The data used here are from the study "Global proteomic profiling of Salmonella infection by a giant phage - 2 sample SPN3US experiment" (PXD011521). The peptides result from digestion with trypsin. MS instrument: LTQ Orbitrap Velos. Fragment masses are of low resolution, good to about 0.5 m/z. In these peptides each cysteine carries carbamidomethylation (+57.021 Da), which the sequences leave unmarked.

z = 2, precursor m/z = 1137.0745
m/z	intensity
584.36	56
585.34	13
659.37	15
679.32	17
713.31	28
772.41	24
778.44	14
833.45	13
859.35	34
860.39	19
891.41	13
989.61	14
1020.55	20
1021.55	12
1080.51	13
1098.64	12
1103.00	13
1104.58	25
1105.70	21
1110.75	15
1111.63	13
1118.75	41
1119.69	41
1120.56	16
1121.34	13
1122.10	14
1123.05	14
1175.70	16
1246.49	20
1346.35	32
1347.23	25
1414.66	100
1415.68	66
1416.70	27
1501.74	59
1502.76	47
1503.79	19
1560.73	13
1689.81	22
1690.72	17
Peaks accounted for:
584.36: y5
585.34: y5 M+1
659.37: b6 or y12²⁺
713.31: y6
772.41: b7
859.35: b8
860.39: b8 M+1
989.61: y8
1080.51: b11-H2O
1098.64: b11
1104.58: y9
1105.70: y9 M+1
1175.70: y10
1246.49: y11
1414.66: y13
1415.68: y13 M+1
1501.74: y14
1502.76: y14 M+1
1560.73: b15
1689.81: b16
1690.72: b16 M+1
Putative IDs: {"DDLMALLSPAAADYLEPIAQR": "80%", "DDLMALLSPAAADYLEPLAQR": "15%"}
Leucine and isoleucine cannot be told apart here.